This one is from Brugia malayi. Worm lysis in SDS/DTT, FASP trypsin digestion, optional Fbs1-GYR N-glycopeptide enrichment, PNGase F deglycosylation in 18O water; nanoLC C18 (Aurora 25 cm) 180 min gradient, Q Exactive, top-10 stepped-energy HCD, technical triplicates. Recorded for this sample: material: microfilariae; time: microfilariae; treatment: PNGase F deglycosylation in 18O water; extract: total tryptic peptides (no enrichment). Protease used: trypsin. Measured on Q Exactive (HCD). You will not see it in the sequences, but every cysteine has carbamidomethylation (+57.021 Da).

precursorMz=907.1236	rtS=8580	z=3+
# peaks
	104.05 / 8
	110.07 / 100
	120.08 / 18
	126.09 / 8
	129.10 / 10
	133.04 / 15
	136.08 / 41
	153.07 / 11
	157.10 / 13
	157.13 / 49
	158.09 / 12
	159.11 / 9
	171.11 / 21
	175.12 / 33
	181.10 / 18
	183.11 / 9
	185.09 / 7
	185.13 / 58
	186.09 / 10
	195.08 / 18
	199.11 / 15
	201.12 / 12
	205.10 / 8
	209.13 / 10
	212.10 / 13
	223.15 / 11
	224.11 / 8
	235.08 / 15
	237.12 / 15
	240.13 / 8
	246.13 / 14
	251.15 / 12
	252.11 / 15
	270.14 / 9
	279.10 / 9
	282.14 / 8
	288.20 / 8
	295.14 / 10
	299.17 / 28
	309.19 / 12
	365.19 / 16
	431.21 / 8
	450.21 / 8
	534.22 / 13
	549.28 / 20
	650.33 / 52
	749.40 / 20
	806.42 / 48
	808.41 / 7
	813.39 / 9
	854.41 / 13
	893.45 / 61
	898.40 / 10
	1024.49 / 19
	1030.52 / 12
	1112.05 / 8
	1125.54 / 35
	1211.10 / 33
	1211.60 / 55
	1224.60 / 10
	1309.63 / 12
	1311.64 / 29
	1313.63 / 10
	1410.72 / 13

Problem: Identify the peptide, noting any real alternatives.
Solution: LANPTYGDLNHLVSVTMSGVTTCLR
Chance of being right: 0.99

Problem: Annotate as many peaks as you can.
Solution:
104.05 → M immonium
110.07 → H immonium
129.10 → int. GV-CO
133.04 → C(cam) immonium
136.08 → Y immonium
157.10 → int. GV
157.13 → a2
158.09 → y1-NH3
171.11 → int. PT-CO
175.12 → y1
181.10 → int. PT-H2O
183.11 → int. VT-H2O
185.13 → b2
186.09 → int. AN
199.11 → int. PT
201.12 → int. VT
212.10 → int. NP
223.15 → int. HL-CO
224.11 → int. NH-CO
251.15 → int. HL
252.11 → int. NH
282.14 → b3-NH3
288.20 → y2
299.17 → b3
365.19 → int. LNH
431.21 → y3-NH3
534.22 → int. PTYGD
549.28 → y4
650.33 → y5
749.40 → y6
806.42 → y7
893.45 → y8
1024.49 → y9
1030.52 → y19++
1112.05 → y20++
1125.54 → y10
1211.10 → y22++
1211.60 → y22++ isotope
1224.60 → y11
1311.64 → y12
1410.72 → y13